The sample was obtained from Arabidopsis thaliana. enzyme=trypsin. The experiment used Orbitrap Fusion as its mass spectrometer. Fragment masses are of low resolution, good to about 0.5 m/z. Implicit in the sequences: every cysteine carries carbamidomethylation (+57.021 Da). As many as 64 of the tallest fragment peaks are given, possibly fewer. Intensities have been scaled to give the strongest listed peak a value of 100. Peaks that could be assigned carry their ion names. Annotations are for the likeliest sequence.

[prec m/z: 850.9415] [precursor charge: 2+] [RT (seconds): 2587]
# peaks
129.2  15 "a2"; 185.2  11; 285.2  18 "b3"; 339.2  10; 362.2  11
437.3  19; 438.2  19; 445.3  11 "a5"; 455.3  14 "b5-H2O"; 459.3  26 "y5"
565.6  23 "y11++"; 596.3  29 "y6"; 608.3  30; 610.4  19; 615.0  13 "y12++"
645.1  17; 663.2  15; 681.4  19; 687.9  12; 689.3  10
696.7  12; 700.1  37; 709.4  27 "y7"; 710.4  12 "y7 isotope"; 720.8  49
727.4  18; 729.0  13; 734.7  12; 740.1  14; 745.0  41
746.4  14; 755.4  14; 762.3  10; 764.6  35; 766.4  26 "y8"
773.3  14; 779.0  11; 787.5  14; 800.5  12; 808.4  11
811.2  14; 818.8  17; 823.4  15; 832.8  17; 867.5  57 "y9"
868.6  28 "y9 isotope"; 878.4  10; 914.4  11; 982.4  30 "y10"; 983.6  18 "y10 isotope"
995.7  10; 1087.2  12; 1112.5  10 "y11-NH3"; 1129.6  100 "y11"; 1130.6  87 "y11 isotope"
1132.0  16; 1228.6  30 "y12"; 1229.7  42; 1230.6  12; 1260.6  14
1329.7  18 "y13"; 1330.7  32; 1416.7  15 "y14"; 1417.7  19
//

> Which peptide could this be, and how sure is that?
1. GVQSTVFDTGIHGLGGR	99%

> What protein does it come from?
AT3g04650/F7O18_13 (At3g04650, Q9SR09), residues 115 to 131 (other genes whose proteins hold it: 2).

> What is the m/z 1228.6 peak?
That's y12 at m/z 1228.6, in other words the last 12 residues (VFDTGIHGLGGR), charge 1+.

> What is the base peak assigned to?
That peak, m/z 1129.6, is y11: the last 11 residues (FDTGIHGLGGR), charge 1+.